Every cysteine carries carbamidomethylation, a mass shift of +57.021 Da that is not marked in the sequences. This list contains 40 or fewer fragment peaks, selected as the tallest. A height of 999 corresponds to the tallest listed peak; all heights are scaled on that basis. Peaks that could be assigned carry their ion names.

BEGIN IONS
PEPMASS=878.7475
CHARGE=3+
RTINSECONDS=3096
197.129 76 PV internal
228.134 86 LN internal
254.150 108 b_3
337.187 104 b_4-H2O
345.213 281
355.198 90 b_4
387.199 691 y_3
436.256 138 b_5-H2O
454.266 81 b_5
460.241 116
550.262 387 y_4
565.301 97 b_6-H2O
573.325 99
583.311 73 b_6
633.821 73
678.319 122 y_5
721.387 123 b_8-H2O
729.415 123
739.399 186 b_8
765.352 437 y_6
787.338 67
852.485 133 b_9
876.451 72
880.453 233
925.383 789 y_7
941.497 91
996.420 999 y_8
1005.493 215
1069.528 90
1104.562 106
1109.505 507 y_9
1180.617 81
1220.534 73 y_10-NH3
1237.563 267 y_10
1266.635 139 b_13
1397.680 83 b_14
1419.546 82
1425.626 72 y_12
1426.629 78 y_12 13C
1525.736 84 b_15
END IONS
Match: GPVTVEGVLNQDGMQLACSQYPDR 0.99
Elemental formula: C110H176N32O39S2
Calculated mass: 2633.2214 Da
Error: -0.3 ppm
Intensity explained: 78%
Bonds covered: 16 of 23
Taxon: Cupriavidus necator
Order not fixed by the main ion series: G1-V3, G7-V8, N10-D12, P22-R24
Probable co-eluting peptide: GNYGYNAASGEYGDLVEM(+15.99)GVLDPTK [z=3] - y_3 at 345.213 | y_4 at 460.241 | y_5 at 573.325 | y_7 at 729.415 | y_8 at 876.451 | y_9 at 1005.493 | y_10 at 1104.562 | b_14 at 1419.546

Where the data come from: The sample material stems from Cupriavidus necator H16. Experimental condition: strain: H16 (DSM 428); genome: GCA_000009285.2; material: whole cells; setting: chemostat steady state; medium: minimal medium, ammonium limitation (fructose carbon source); dilution rate: 0.20 per hour. Enzyme used for proteolysis: trypsin. The measurements used Q Exactive HF as the mass spectrometer and HCD for fragmentation.